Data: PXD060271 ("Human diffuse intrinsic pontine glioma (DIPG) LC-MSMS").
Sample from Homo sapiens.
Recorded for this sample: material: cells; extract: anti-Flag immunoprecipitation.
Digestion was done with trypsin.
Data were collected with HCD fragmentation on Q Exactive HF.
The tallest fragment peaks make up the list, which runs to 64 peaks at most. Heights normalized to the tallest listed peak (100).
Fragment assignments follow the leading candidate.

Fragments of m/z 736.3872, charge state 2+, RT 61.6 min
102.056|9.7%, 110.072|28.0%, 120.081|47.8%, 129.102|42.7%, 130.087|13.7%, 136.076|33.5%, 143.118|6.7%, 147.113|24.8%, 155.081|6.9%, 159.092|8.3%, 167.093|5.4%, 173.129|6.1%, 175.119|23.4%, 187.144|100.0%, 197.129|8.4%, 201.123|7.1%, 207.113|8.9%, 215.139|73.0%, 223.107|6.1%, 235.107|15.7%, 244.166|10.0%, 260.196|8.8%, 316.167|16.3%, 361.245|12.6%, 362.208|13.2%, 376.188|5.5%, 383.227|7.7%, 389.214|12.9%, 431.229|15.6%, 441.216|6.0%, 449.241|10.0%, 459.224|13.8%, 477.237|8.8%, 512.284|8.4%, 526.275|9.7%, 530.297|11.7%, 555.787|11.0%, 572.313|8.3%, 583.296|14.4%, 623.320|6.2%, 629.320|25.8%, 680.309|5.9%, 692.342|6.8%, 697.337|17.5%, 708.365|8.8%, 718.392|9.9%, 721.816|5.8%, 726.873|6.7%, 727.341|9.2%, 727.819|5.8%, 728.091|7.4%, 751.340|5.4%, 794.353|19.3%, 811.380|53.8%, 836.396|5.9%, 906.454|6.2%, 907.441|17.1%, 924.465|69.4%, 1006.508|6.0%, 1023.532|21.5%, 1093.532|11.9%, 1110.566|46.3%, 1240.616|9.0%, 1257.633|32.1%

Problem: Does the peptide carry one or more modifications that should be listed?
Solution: The answer is no.

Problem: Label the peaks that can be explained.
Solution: y1 +K (147.113), y3 +NQ (389.214), y4 +H (526.275), y5 +G (583.296), y6 +N (697.337), y7 +N (811.380), y8 +I (924.465), y9 +V (1023.532), y10 +S (1110.566), y10 2+ (555.787), y11 +F (1257.633), y11 2+ (629.320), b2 +TL (215.139), b3 +F (362.208), b4 +S (449.241), y1-H2O (129.102), y1-NH3 (130.087), y6-NH3 (680.309), y7-NH3 (794.353), y8-NH3 (907.441), y9-NH3 (1006.508), y10-NH3 (1093.532), y11-NH3 (1240.616), b2-H2O (197.129), b4-H2O (431.229), b5-H2O (530.297), a2 (187.144), internal FS-CO (207.113), internal FS (235.107), H immonium (110.072), F immonium (120.081)

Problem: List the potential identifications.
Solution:
  TLFSVINNGHNQK [99%]

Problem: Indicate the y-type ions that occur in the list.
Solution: y1, y3, y4, y5, y6, y7, y8, y9, y10 and y11.

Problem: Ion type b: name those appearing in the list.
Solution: b2, b3 and b4.

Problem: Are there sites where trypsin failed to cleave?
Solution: No missed cleavages.

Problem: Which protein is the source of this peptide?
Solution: Sister chromatid cohesion protein PDS5 homolog B (PDS5B, Q9NTI5), residues 160 to 172.